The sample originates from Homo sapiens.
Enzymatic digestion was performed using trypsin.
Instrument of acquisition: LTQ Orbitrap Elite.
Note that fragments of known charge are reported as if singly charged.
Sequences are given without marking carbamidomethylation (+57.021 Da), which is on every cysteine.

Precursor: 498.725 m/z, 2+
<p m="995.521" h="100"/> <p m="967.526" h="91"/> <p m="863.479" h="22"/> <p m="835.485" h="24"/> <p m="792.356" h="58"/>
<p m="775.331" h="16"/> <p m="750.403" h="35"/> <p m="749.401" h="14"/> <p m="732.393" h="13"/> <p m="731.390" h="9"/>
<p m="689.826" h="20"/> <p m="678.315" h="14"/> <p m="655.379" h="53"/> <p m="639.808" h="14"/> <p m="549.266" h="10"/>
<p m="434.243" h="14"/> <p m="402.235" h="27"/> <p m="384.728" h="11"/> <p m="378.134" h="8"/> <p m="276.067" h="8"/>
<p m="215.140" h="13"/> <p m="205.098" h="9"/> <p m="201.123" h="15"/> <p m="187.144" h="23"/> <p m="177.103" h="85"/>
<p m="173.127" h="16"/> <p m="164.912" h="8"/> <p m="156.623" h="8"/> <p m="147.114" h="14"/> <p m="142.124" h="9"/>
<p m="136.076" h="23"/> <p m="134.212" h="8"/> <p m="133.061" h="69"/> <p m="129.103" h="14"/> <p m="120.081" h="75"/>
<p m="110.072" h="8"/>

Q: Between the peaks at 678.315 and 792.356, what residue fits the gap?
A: A difference of 114.041 is observed; it matches asparagine (N), residue mass 114.043.

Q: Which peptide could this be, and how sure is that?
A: GFNEDTWK
Confidence: 99%

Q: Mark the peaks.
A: 120.081 imm F, 129.103 y1-H2O, 147.114 y1, 177.103 a2, 205.098 b2, 434.243 y3, 549.266 y4, 678.315 y5, 775.331 y6-NH3, 792.356 y6

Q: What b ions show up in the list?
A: b2.